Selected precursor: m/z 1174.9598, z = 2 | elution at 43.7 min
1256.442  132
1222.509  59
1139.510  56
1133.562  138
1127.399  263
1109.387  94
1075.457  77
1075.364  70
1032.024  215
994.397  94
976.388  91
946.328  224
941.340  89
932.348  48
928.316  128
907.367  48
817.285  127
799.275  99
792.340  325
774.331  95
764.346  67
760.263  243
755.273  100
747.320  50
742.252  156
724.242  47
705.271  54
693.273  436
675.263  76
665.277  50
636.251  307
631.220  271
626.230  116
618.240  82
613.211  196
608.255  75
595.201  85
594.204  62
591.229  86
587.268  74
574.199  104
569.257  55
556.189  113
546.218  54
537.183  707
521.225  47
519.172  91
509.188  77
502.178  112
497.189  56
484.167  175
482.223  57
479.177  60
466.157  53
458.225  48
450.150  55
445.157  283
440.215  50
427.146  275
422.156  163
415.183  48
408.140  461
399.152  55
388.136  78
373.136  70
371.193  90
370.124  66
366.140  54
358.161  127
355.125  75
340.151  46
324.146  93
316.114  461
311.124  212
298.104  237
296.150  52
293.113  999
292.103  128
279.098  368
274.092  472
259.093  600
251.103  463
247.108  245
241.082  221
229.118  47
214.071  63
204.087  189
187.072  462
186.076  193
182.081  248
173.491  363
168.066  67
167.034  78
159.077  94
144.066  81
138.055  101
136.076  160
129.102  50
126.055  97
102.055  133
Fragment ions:
y1 +Y: 182.081
y2 +E: 311.124
y4 +GE: 497.189
y5 +E: 626.230
y6 +E: 755.273
y8 +GE: 941.340
y10 +GE: 1127.399
y11 +E: 1256.442
b2 +DY: 279.098
b3 +E: 408.140
b4 +E: 537.183
b5 +V: 636.251
b6 +G: 693.273
b7 +V: 792.340
b8 +D: 907.367
b9 +S: 994.397
b11 +VE: 1222.509
y2-18: 293.113
y3-18: 422.156
y4-18: 479.177
y10-18: 1109.387
b4-18: 519.172
b5-18: 618.240
b6-18: 675.263
b7-18: 774.331
b9-18: 976.388
b10-18: 1075.457
a2: 251.103
a4: 509.188
a5: 608.255
a6: 665.277
a7: 764.346
int. EG-28: 159.077
int. EG: 187.072
int. EV: 229.118
int. EE-18: 241.082
int. EE: 259.093
int. EGE-18: 298.104
int. EGE: 316.114
int. EEV-18: 340.151
int. EEV: 358.161
int. EEE-18: 370.124
int. VGVD: 371.193
int. EGEG: 373.136
int. EEE: 388.136
int. EEVG: 415.183
int. EGEE: 445.157
int. YEEV: 521.225
Imm-E: 102.055
Imm-Y: 136.076
Sequences that fit:
1. DYEEVGVDSVEGEGEEEGEEY, 99%
Matched intensity: 62% | Cleavages seen: 16 of 20 | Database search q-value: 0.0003 | Measured neutral mass: 2347.905 Da | Residues whose order the peaks leave open: D1-Y2, G12-E13, G14-E15, G18-E19

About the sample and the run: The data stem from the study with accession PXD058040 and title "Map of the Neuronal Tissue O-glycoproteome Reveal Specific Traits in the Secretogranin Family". The sample originates from Homo sapiens. Conditions of this sample: strain: SH-SY5Y; material: conditioned culture medium (secretome); genotype: wild type; medium: serum-free RPMI. Proteins were digested with trypsin. Instrument used: Orbitrap Fusion. Fragmentation used: HCD.